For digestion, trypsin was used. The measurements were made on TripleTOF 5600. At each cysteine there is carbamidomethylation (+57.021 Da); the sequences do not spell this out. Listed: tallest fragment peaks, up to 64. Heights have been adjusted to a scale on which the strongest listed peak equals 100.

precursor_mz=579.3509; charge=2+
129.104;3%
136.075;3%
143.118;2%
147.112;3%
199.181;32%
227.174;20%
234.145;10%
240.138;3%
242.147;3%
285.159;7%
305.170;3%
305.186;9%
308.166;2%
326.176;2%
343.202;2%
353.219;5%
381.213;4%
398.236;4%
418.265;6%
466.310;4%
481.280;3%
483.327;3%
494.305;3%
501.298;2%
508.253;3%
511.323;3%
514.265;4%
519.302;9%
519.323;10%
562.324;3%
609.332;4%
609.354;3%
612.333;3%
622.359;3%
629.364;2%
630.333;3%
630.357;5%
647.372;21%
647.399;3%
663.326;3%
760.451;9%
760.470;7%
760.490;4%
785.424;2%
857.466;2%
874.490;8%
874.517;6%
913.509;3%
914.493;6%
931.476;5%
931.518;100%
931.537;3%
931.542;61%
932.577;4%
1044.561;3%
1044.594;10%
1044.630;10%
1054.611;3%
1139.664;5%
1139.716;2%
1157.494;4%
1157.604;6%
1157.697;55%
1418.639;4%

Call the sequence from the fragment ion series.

Precursor: m/z 579.3509; charge: 2+; neutral mass: 1156.687 Da.

Reading the y ions from the C-terminus, with water plus a proton (19.018) as the start:
y1 147.112: +128.094 = K
y2 234.145: +87.033 = S
y3 305.186: +71.041 = A
y4 418.265: +113.079 = L/I
y5 519.323: +101.058 = T
y6 647.372: +128.049 = Q
y7 760.451: +113.079 = L/I
y8 874.490: +114.039 = N
y9 931.518: +57.028 = G
y10 1044.594: +113.076 = L/I
Subtract the last y ion from the whole peptide (MH+): 113.10 = L/I

Start at 1.007 (a proton) and follow the b series from the N-terminus:
b2 227.174: +226.167 = possibly L/I + L/I
b4 398.236: +171.062 = a gap that fits G + N (order open)
b5 511.323: +113.087 = L/I

The match is LLGNLQTLASK (calculated mass 1156.682 Da). The steps do not tell L from I, so the letters chosen there are not shown by the ladders.

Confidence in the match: 99%
Ion assignments:
147.11,y1
234.15,y2
305.19,y3
418.27,y4
519.32,y5
647.37,y6
760.45,y7
874.49,y8
931.52,y9
1044.59,y10
227.17,b2
398.24,b4
511.32,b5
501.30,y5-H2O
629.36,y6-H2O
630.36,y6-NH3
857.47,y8-NH3
913.51,y9-H2O
914.49,y9-NH3
381.21,b4-NH3
494.31,b5-NH3
622.36,b6-NH3
199.18,a2
483.33,a5
242.15,int(LQ)